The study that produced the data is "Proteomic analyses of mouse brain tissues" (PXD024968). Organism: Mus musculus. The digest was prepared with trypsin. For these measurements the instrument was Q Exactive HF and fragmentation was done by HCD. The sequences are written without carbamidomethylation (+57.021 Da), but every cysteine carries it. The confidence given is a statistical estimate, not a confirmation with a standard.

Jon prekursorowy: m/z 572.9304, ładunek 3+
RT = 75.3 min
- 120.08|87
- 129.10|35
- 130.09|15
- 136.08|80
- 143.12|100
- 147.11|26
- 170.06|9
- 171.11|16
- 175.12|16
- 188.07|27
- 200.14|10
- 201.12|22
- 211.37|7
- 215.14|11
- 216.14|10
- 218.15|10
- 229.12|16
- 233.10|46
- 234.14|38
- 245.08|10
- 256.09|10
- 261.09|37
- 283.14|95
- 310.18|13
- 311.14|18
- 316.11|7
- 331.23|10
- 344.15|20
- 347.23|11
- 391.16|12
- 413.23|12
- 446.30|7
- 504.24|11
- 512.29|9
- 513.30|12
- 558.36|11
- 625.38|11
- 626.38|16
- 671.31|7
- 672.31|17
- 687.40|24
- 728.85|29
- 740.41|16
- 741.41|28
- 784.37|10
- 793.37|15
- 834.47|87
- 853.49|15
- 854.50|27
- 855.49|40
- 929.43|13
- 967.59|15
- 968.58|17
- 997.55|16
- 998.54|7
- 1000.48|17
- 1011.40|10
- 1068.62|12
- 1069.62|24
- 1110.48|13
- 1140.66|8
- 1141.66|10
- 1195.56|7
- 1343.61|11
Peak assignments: y1 +K 147.11, y2 +S 234.14, y3 +I 347.23, y4 +V 446.30, y8 929.43, y9 +A 1000.48, y12 +DDL 1343.61, y12++ 672.31, y13++ +I 728.85, y14++ +E 793.37, b2 +ME 261.09, y1-H2O 129.10, y1-NH3 130.09, y2-H2O 216.14, y4-NH3++ 215.14, y14-H2O++ 784.37, a2 233.10, internal-IDD 344.15
Sequence: MEIDDLASNMEVISK with a sodium ion in place of a proton (+21.982 Da) (unlocalised)
Match confidence: 0.90
From protein: Myosin-1 (Myh1, Q5SX40) | Measured neutral mass: 1715.769 Da